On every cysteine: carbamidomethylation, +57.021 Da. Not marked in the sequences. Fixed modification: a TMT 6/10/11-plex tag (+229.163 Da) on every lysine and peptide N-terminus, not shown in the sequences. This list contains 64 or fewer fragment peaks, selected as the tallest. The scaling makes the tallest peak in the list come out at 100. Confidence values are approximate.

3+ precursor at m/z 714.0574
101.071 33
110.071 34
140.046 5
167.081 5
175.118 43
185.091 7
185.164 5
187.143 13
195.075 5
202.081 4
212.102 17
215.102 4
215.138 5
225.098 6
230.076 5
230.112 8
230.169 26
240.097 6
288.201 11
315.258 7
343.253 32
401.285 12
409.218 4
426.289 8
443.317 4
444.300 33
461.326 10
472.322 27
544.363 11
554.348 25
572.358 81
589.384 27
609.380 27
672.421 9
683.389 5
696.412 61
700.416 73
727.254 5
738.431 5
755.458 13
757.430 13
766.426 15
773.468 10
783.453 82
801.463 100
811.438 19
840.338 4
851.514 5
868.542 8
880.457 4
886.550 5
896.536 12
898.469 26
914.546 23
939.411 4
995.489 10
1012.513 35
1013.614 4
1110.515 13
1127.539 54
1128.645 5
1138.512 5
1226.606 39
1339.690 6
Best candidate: LTQQTIVDNSDSHALIR (possible, 60%); else ITQQTIVDNSDSHALIR (unlikely, 35%)
Leucine and isoleucine cannot be told apart here.
Measured neutral mass: 2139.150 Da
Peak annotations, taking the likeliest candidate: 175.118 = y1+; 288.201 = y2+; 401.285 = y3+; 472.322 = y4+; 609.380 = y5+; 696.412 = y6+; 811.438 = y7+; 898.469 = y8+; 1012.513 = y9+; 1127.539 = y10+; 1226.606 = y11+; 1339.690 = y12+; 343.253 = b1+; 444.300 = b2+; 572.358 = b3+; 700.416 = b4+; 801.463 = b5+; 914.546 = b6+; 1013.614 = b7+; 1128.645 = b8+; 880.457 = y8-H2O+; 995.489 = y9-NH3+; 1110.515 = y10-NH3+; 426.289 = b2-H2O+; 554.348 = b3-H2O+; 683.389 = b4-NH3+; 783.453 = b5-H2O+; 896.536 = b6-H2O+; 315.258 = a1+; 544.363 = a3+; 672.421 = a4+; 773.468 = a5+; 886.550 = a6+; 187.143 = internal TI-CO; 202.081 = internal NS; 212.102 = internal TQ-H2O; 215.102 = internal VD; 215.138 = internal TI; 225.098 = internal SH; 230.076 = internal DN; 230.112 = internal TQ; 409.218 = internal SHAL; 101.071 = Q immonium; 110.071 = H immonium; 230.169 = whole tag

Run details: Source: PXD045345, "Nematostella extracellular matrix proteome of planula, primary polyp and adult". The sample comes from Nematostella vectensis. Recorded for this sample: material: decellularized mesoglea (extracellular matrix). Proteolysis: trypsin. Instrument | Q Exactive.